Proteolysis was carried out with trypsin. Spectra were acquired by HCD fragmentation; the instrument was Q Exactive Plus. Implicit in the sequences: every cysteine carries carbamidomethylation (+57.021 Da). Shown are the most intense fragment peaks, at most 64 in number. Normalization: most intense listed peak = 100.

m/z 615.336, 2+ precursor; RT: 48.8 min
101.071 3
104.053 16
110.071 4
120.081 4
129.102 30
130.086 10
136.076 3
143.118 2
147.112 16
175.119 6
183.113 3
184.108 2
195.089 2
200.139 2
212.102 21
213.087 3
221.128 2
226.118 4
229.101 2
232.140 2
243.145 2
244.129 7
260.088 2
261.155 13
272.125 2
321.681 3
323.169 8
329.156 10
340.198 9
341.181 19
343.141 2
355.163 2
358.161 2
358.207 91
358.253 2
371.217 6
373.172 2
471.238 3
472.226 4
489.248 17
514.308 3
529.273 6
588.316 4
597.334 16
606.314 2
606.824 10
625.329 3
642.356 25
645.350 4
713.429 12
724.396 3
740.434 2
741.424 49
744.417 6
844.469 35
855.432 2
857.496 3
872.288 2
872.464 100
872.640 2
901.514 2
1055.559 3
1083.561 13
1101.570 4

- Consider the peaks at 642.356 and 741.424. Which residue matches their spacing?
  The observed gap, 99.068, agrees with the residue mass of valine (V), 99.068.

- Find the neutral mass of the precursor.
  Multiplying (m/z − 1.00728) by 2 gives a neutral mass of 1228.657 Da.

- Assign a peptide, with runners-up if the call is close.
  RGDSLIVMPNK
Estimated confidence: secure

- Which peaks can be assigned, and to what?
  imm. M at 104.053, y1-18 at 129.102, y1-17 at 130.086, y1 at 147.112, PN-28 internal at 184.108, PN internal at 212.102, MP internal at 229.101, y2-18 at 243.145, y2-17 at 244.129, GDS internal at 260.088, y2 at 261.155, b6^2 at 321.681, b3 at 329.156, y3-18 at 340.198, y3-17 at 341.181, MPN internal at 343.141, y3 at 358.207, b7^2 at 371.217, GDSL internal at 373.172, y4-18 at 471.238, y4-17 at 472.226, y4 at 489.248, b5 at 529.273, y5 at 588.316, precursor-17^2 at 606.824, b6-17 at 625.329, b6 at 642.356, a7 at 713.429, b7-17 at 724.396, b7 at 741.424, a8 at 844.469, b8-17 at 855.432, b8 at 872.464, y8 at 901.514, y10-18 at 1055.559, b10 at 1083.561

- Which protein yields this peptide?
  Tr-type G domain-containing protein (Mp_1g00820, A0AAF6AK27), residues 449 to 459 (shared; other genes: 1).

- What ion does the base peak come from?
  The signal at m/z 872.464 is annotated b8: the first 8 residues (RGDSLIVM), charge 1+.